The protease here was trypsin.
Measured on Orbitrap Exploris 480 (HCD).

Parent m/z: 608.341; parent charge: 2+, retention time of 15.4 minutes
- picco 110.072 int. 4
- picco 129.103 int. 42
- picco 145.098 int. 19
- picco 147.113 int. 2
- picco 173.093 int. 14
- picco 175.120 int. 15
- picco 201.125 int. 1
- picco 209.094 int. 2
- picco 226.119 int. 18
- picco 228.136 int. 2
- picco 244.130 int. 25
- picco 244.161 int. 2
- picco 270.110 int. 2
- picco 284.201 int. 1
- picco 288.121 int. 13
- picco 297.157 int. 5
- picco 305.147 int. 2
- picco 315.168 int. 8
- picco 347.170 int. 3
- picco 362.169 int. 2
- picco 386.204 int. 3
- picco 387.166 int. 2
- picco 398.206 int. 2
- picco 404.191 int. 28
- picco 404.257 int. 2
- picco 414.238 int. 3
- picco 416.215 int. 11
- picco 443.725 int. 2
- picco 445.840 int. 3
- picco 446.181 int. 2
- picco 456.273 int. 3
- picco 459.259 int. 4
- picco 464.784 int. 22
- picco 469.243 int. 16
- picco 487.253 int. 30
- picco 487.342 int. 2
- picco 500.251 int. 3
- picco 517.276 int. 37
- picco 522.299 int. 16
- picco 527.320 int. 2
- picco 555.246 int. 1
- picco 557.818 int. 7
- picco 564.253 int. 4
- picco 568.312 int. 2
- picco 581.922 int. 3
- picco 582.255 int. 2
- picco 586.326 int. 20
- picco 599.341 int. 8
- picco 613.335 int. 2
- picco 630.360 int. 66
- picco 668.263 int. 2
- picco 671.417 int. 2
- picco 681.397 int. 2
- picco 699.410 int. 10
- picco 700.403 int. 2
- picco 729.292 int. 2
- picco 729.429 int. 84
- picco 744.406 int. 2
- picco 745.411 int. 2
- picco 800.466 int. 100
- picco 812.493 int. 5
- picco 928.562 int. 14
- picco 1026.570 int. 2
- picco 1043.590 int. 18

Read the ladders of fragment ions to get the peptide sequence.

The neutral mass is 1214.667 Da for the 2+ precursor at m/z 608.341.

y-ion ladder, read starting at the C-terminus, from H2O plus a proton (19.018):
y1 175.120: +156.102 = R
y3 347.170: +172.050 = maybe D + G; order not shown
y4 404.191: +57.021 = G
y5 517.276: +113.085 = L/I
y6 630.360: +113.084 = L/I
y7 729.429: +99.069 = V
y8 800.466: +71.037 = A
y9 928.562: +128.096 = K
y10 1043.590: +115.028 = D
What remains between the final y ion and the whole peptide (MH+)? 172.08 = maybe A + T; order not shown

b-ion ladder, read starting at the N-terminus, from a single proton (1.007):
b2 173.093: +172.086 = maybe A + T; order not shown
b3 288.121: +115.028 = D
b4 416.215: +128.094 = K
b5 487.253: +71.038 = A
b6 586.326: +99.073 = V
b7 699.410: +113.084 = L/I
b8 812.493: +113.083 = L/I

What the steps support is <172.086>DKAVLLG<172.050>R; they leave the rest open. L is written for L/I.

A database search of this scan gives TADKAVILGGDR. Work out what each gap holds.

172.086 = TA (calculated 172.085)
172.050 = GD (calculated 172.048)
The peptide's calculated mass is 1214.662 Da.

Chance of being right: 0.99
Peak labels: a2+ at 145.098, b2+ at 173.093, y1+ at 175.120, internal LGG at 228.136, internal DK at 244.130, b3-H2O+ at 270.110, internal AVI at 284.201, b3+ at 288.121, internal ADK at 315.168, y3+ at 347.170, internal ADKA at 386.204, y4-NH3+ at 387.166, b4-H2O+ at 398.206, y4+ at 404.191, internal DKAV at 414.238, b4+ at 416.215, y9-NH3++ at 456.273, a5+ at 459.259, y9++ at 464.784, b5-H2O+ at 469.243, b5+ at 487.253, y5-NH3+ at 500.251, y5+ at 517.276, y10++ at 522.299, y11++ at 557.818, b6-H2O+ at 568.312, b6+ at 586.326, prec-H2O++ at 599.341, y6-NH3+ at 613.335, y6+ at 630.360, b7-H2O+ at 681.397, b7+ at 699.410, y7+ at 729.429, y8+ at 800.466, b8+ at 812.493, y9+ at 928.562, y10-NH3+ at 1026.570, y10+ at 1043.590